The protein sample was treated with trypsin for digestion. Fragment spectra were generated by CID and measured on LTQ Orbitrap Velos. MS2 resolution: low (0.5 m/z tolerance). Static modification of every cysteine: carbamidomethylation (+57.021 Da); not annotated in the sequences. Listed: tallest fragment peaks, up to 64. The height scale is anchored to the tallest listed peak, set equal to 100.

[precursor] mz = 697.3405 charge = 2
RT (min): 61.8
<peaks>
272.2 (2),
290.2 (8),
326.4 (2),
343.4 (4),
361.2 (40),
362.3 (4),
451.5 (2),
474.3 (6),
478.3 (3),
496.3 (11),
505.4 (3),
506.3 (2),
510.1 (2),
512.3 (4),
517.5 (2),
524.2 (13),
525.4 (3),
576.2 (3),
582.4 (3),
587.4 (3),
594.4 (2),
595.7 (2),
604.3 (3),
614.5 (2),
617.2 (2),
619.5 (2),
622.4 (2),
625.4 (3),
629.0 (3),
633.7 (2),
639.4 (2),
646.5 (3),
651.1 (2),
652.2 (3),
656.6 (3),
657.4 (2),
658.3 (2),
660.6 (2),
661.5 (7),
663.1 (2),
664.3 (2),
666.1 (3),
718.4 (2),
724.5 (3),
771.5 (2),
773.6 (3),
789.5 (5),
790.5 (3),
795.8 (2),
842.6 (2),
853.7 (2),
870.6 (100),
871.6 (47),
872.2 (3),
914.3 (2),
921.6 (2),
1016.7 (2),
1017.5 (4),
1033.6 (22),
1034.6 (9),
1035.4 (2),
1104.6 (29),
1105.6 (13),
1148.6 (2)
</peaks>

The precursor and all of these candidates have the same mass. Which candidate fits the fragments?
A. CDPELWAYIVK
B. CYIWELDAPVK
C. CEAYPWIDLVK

C, CEAYPWIDLVK. Matched b and y ions: 4 for A, 4 for B and 13 for C.

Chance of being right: 0.99
Identified fragments: 272.2 -> b2-H2O, 290.2 -> b2, 361.2 -> b3, 362.3 -> b3+i, 474.3 -> y4, 496.3 -> a4, 524.2 -> b4, 525.4 -> b4+i, 587.4 -> y5, 773.6 -> y6, 789.5 -> b6-H2O, 790.5 -> b6-H2O+i, 870.6 -> y7, 871.6 -> y7+i, 1017.5 -> b8-H2O, 1033.6 -> y8, 1034.6 -> y8+i, 1104.6 -> y9, 1105.6 -> y9+i